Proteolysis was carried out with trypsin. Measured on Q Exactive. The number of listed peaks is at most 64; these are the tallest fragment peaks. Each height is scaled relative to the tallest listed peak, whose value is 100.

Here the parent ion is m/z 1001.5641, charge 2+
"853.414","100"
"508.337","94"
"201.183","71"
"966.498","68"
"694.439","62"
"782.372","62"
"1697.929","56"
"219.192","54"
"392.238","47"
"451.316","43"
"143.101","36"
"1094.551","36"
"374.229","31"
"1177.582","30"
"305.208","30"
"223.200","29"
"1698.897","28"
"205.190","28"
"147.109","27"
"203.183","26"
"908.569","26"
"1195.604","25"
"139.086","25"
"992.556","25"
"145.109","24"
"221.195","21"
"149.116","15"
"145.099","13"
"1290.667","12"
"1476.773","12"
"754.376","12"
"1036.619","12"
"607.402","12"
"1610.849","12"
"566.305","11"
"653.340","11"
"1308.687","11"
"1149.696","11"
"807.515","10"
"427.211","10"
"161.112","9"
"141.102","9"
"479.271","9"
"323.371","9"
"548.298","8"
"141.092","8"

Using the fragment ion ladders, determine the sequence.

The 2+ precursor ion, m/z 1001.5641, has neutral mass 2001.114 Da.

The y-ion series, read from the C-terminus, with a start of 19.018 (water plus a proton):
y1 451.316: +432.298 = K(+304.21)
y2 508.337: +57.021 = G
y3 607.402: +99.065 = V
y4 694.439: +87.037 = S
y5 807.515: +113.076 = L/I
y6 908.569: +101.054 = T
y7 1036.619: +128.050 = Q
y8 1149.696: +113.077 = L/I
Intact peptide (MH+) less the final y ion: 852.42 = residues left unassigned

Reading from the N-terminal end, the b series starts at a proton (1.007):
b1 392.238: +391.231 = S with the terminal +304.21
b2 479.271: +87.033 = S
b3 566.305: +87.034 = S
b4 653.340: +87.035 = S
b5 782.372: +129.032 = E
b6 853.414: +71.042 = A
b7 966.498: +113.084 = L/I
b8 1094.551: +128.053 = Q
b9 1195.604: +101.053 = T
b10 1308.687: +113.083 = L/I

Peptide matched to the spectrum: [iTRAQ8plex]-SSSSEAIQTISVGK[iTRAQ8plex], computed mass 2001.120 Da. The steps do not tell L from I, so the letters chosen there are not shown by the ladders.

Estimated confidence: 0.99
Marked peaks: {"305.21": "whole tag", "392.24": "b1", "451.32": "y1", "479.27": "b2", "508.34": "y2", "548.30": "b3-H2O", "566.31": "b3", "607.40": "y3", "653.34": "b4", "694.44": "y4", "782.37": "b5", "807.52": "y5", "853.41": "b6", "908.57": "y6", "966.50": "b7", "992.56": "precursor-H2O 2+", "1036.62": "y7", "1094.55": "b8", "1149.70": "y8", "1177.58": "b9-H2O", "1195.60": "b9", "1290.67": "b10-H2O", "1308.69": "b10", "1476.77": "b12-H2O", "1610.85": "y13"}